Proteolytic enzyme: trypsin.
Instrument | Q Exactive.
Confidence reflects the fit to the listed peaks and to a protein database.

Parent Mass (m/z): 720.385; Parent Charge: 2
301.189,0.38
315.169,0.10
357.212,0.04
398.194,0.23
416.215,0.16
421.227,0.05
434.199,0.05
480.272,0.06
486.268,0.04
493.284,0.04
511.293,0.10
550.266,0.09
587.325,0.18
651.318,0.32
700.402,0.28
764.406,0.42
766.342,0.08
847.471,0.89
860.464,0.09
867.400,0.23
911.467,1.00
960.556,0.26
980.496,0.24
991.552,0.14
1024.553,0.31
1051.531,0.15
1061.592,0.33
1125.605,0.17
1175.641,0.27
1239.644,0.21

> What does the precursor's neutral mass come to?
Computed: 1438.755 Da. Method: (m/z − 1.00728) × 2.

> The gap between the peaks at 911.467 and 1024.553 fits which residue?
Delta = 113.086; match: leucine or isoleucine (L/I) (residue mass 113.084).

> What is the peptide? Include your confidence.
SINTLFLTEM[Oxidation]VR [0.99]

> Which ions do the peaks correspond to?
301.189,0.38 [?]
315.169,0.10 [b3]
357.212,0.04 [?]
398.194,0.23 [?]
416.215,0.16 [b4]
421.227,0.05 [y3]
434.199,0.05 [?]
480.272,0.06 [?]
486.268,0.04 [y4-CH4SO]
493.284,0.04 [?]
511.293,0.10 [b5-H2O]
550.266,0.09 [y4]
587.325,0.18 [?]
651.318,0.32 [y5]
700.402,0.28 [y6-CH4SO]
764.406,0.42 [y6]
766.342,0.08 [?]
847.471,0.89 [y7-CH4SO]
860.464,0.09 [?]
867.400,0.23 [?]
911.467,1.00 [y7]
960.556,0.26 [y8-CH4SO]
980.496,0.24 [?]
991.552,0.14 [?]
1024.553,0.31 [y8]
1051.531,0.15 [?]
1061.592,0.33 [?]
1125.605,0.17 [y9]
1175.641,0.27 [y10-CH4SO]
1239.644,0.21 [y10]

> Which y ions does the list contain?
y3, y4, y5, y6, y7, y8, y9 and y10.

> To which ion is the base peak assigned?
The ion at m/z 911.467 is y7, corresponding to the last 7 residues (FLTEMVR), charge 1+.

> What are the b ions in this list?
b3 and b4.

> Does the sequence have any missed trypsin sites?
No.